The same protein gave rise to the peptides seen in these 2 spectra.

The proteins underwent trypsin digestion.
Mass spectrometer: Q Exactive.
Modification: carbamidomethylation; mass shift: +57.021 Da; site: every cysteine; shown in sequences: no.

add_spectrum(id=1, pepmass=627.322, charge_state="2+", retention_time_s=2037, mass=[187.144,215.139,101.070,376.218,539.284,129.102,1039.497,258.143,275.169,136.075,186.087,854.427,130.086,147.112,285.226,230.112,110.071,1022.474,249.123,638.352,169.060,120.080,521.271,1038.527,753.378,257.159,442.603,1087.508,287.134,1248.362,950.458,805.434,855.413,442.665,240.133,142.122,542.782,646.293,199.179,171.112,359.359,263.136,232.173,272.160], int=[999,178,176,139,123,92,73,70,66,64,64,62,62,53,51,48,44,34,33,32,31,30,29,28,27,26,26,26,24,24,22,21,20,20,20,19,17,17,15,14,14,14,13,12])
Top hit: TLGQTN[Deamidated]VYTQK
How sure: 0.99
Alternatives: none close
Peak annotations: 187.144 -> a2 | 215.139 -> b2 | 101.070 -> imm Q | 376.218 -> y3 | 539.284 -> y4 | 129.102 -> y1-H2O | 1039.497 -> y9 | 258.143 -> y2-NH3 | 275.169 -> y2 | 136.075 -> imm Y | 186.087 -> internal GQ | 854.427 -> y7 | 130.086 -> y1-NH3 | 147.112 -> y1 | 230.112 -> internal QT | 1022.474 -> y9-NH3 | 638.352 -> y5 | 521.271 -> y4-H2O | 753.378 -> y6 | 257.159 -> y2-H2O | 287.134 -> internal GQT | 171.112 -> internal LG | 263.136 -> internal VY | 272.160 -> b3

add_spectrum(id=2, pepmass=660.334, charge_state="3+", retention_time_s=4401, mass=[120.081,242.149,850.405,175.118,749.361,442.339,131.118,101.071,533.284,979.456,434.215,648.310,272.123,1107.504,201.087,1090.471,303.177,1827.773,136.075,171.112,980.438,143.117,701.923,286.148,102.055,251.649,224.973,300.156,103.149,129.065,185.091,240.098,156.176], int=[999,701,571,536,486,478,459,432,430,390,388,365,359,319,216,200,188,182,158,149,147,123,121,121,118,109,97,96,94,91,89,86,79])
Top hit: IQVAEAFLQETTDVMQR
How sure: 0.99
Alternatives: none close
Peak annotations: 120.081 -> imm F | 242.149 -> b2 | 850.405 -> y7 | 175.118 -> y1 | 749.361 -> y6 | 101.071 -> imm Q | 533.284 -> y4 | 979.456 -> y8 | 434.215 -> y3 | 648.310 -> y5 | 272.123 -> internal AEA | 1107.504 -> y9 | 201.087 -> internal AE | 1090.471 -> y9-NH3 | 303.177 -> y2 | 171.112 -> internal VA | 143.117 -> internal VA-CO | 286.148 -> y2-NH3 | 102.055 -> imm E | 300.156 -> internal VAE

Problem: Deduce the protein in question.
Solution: Flagellin (HMPREF9195_01236, A0AA87NQR5, Treponema medium).

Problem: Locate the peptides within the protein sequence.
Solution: TLGQTNVYTQK (15-25), IQVAEAFLQETTDVMQR (73-89).

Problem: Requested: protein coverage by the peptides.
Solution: Coverage: 28 of 286 residues, 10%.